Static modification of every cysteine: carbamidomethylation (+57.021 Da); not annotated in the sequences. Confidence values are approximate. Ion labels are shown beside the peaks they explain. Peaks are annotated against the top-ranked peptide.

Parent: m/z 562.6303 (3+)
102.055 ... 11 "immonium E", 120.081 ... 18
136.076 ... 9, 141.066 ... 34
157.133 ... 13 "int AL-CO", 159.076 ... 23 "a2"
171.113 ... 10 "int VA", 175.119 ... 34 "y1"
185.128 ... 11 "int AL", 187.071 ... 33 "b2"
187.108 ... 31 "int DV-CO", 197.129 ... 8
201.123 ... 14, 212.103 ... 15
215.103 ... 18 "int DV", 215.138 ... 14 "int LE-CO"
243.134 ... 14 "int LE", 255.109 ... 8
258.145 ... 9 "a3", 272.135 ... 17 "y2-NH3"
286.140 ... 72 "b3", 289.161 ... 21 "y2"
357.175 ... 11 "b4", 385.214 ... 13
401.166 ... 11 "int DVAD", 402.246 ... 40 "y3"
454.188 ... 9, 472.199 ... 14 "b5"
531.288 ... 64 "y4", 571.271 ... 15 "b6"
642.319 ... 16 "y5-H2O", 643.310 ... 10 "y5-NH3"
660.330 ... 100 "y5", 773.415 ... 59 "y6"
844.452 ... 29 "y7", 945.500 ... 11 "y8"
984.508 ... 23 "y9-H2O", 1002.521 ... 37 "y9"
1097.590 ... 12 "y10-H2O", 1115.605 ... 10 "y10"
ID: ADVADVLGTALEELNR
Match probability: 0.99
Other candidates: none
Elemental formula: C71H120N20O27
Calculated mass: 1684.8632 Da
Precursor mass error: +3.5 ppm
Explained intensity: 86%
Backbone bonds with an ion: 14 of 15
From protein: Chondroitin sulfate synthase 2 (CHPF, Q8IZ52)
Residues: 420-435
Species: Homo sapiens

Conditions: Source organism: Homo sapiens. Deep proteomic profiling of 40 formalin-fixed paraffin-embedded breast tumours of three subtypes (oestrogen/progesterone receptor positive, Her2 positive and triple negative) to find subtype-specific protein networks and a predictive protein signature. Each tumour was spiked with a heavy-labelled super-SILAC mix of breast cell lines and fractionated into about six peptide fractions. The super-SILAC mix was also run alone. Sample conditions: material: breast tumour tissue (FFPE) spiked with super-SILAC mix. The digesting enzyme was trypsin. These are HCD spectra.